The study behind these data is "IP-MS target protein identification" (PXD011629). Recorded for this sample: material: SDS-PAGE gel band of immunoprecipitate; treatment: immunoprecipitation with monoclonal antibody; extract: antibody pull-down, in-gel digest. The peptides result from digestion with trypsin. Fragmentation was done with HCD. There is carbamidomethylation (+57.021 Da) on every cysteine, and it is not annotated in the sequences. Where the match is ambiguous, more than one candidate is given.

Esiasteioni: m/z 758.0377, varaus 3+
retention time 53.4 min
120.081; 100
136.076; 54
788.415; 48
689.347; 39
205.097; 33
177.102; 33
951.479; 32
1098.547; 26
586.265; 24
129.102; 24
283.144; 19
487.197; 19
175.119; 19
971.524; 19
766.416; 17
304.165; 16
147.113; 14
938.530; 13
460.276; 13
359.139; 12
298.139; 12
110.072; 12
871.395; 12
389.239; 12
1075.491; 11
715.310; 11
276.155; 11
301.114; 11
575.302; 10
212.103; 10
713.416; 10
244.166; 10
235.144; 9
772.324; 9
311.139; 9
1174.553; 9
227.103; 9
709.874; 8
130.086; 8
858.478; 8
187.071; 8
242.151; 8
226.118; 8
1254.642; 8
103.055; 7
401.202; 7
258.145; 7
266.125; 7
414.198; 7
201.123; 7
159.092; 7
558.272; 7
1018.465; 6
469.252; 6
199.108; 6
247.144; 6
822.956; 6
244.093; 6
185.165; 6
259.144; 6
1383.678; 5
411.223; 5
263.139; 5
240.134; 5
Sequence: GFVPNM(ox)QVEGVFYVNDALEK 0.99
PTMs: oxidation on M6; Calculated monoisotopic mass: 2271.0882 Da; Mass error: +1.4 ppm; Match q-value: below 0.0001; Source protein: RNA-splicing ligase RtcB homolog (RTCB, Q9Y3I0); Residues: 25-44; Taxon: Homo sapiens; Order not fixed by the main ion series: G1-F2, P4-V8
Peaks accounted for: 120.081: immonium F; 129.102: y1-H2O; 130.086: y1-NH3; 136.076: immonium Y; 147.113: y1; 177.102: a2; 187.071: EG internal; 205.097: b2; 212.103: PN internal; 235.144: YV-CO internal; 247.144: FV internal; 258.145: y2-H2O; 263.139: YV internal; 276.155: y2; 283.144: FY-CO internal; 301.114: NDA internal; 304.165: b3; 311.139: FY internal; 359.139: PNM(ox) internal; 389.239: y3; 414.198: QVEG internal; 460.276: y4; 487.197: PNM(ox)Q internal; 558.272: y5-NH3; 575.302: y5; 586.265: PNM(ox)QV internal; 689.347: y6; 715.310: PNM(ox)QVE internal; 788.415: y7; 951.479: y8; 1018.465: b9; 1075.491: b10; 1098.547: y9; 1174.553: b11; 1254.642: y11; 1383.678: y12